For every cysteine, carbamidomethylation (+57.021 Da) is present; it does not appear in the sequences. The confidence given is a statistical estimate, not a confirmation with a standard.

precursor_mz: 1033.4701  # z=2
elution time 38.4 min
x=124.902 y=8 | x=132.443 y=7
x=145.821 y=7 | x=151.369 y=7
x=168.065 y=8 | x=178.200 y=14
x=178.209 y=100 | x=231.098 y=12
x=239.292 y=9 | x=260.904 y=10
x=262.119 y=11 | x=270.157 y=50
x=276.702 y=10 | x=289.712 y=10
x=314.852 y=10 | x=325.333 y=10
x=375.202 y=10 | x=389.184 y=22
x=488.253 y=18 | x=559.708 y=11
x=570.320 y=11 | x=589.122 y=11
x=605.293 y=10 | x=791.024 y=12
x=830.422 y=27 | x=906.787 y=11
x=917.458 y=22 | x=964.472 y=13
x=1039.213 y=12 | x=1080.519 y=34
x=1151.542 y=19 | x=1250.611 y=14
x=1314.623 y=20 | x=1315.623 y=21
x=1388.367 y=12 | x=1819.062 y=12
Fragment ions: y(7) (830.422); y(8) +S (917.458); y(9) +Y (1080.519); y(10) +A (1151.542); y(11) +Y (1314.623); b(2) +TE (231.098); b(5) +FNL (605.293); int(FNL) (375.202); y(11) M+1 (1315.623)
Best hit: TEFNLM(+15.99)YAYSPLNAM(+31.99)PR, probability 35%
Precursor neutral mass: 2064.926 Da

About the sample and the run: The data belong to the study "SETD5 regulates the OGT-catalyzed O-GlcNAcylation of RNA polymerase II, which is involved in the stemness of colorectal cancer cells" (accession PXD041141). The sample derives from Homo sapiens. Sample conditions: material: cells; genotype: overexpression of Flag-tagged SETD5 and OGT; treatment: Thiamet-G (OGA inhibitor); extract: anti-FLAG immunoprecipitation, SETD5 gel band in-gel tryptic digest. The enzyme used for digestion was trypsin. Mass spectrometer Orbitrap Fusion Lumos, fragmentation HCD.